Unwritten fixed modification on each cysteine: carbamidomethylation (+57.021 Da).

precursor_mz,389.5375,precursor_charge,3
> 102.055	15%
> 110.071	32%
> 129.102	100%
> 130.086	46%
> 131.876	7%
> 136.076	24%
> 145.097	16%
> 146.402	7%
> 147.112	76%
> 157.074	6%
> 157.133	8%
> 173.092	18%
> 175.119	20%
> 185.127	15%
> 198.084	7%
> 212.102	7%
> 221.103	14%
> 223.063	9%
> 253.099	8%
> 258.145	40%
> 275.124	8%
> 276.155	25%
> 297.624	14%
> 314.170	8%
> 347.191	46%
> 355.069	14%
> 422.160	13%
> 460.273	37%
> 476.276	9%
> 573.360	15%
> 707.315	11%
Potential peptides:
1. M(ox)HHTALLAEK | 98%
Error: -0.6 ppm
Backbone bonds with an ion: 6 of 9
Protein match: Pyruvate kinase (DASC09_000290, A0AAV5QDD5)
Location: 353-362
Neutral mass: 1165.591 Da
Termini: one end was not made by the enzyme
Matched peaks:
102.06: E immonium
110.07: H immonium
129.10: y1-H2O
130.09: y1-NH3
145.10: TA-CO internal
147.11: y1
157.13: AL-CO internal
173.09: TA internal
185.13: AL internal
221.10: b2-CH4SO
253.10: b4-H2O^2+
258.15: y2-H2O
275.12: HH internal
276.16: y2
297.62: b5^2+
314.17: LAE internal
347.19: y3
422.16: b3
460.27: y4
573.36: y5
707.32: b6

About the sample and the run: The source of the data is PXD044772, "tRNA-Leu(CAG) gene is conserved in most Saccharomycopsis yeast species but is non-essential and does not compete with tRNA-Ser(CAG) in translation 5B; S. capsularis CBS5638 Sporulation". The sample was obtained from Saccharomycopsis capsularis. Sample details: strain: CBS5638; material: cells; treatment: sporulation; time: 24 days; medium: YM agar. The proteins were cleaved with trypsin. Instrument for these spectra: Q Exactive. These are deconvoluted peaks, so an ion of higher charge, the precursor included, can appear at its 1+ m/z.